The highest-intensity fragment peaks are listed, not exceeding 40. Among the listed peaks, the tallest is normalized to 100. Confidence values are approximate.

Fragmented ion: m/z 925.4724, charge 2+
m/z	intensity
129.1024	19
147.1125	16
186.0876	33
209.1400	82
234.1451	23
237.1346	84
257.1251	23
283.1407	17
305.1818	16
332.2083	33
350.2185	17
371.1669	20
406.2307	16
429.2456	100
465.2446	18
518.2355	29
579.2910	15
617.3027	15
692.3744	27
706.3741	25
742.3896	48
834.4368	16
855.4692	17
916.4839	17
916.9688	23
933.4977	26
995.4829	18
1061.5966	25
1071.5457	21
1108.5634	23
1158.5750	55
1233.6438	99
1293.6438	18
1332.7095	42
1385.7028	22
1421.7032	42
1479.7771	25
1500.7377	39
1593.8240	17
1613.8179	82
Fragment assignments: 429.2456 is y4, 237.1346 is b2, 1613.8179 is y15, 209.1400 is a2, 1158.5750 is y11, 742.3896 is y7, 1421.7032 is b13, 1500.7377 is y14, 332.2083 is b3-H2O, 692.3744 is b6, 916.9688 is p-NH3(2+), 1108.5634 is b10, 1385.7028 is y13, 1071.5457 is y10, 129.1024 is y1-H2O, 995.4829 is b9, 1293.6438 is b12, 465.2446 is b4, 283.1407 is int(QPG), 350.2185 is b3, 855.4692 is y8, 147.1125 is y1, 579.2910 is b5
Possible sequences:
1. HVIDNLSSEIGQQPGQK [0.99]
PTMs: none | Formula: C78H128N24O28 | Error: -1.5 ppm | Cleavages seen: 11 of 16 | Species: Sordaria macrospora | Measured neutral mass: 1848.930 Da | Residues whose order the peaks leave open: H1-V2, S8-E9, G11-Q12, P14-Q16
Looks chimeric with: NAANFVGDKVQGATATASK (2+), giving 186.0876 is b2, 234.1451 is y2, 257.1251 is b3, 305.1818 is y3, 371.1669 is b4, 406.2307 is y4, 518.2355 is b5, 617.3027 is b6, 706.3741 is y8, 834.4368 is y9, 933.4977 is y10, 1061.5966 is y11, 1233.6438 is y13, 1332.7095 is y14, 1479.7771 is y15, 1593.8240 is y16

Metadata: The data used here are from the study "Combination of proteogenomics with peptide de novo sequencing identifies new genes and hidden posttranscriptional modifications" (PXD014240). The sample originates from Sordaria macrospora. Recorded for this sample: strain: R19027 (wild type); genotype: wild type; genome: PRJNA391581; material: mycelium; time: 7 days; medium: BMM liquid medium; method: trypsin digestion, pH 8. The digesting enzyme was trypsin.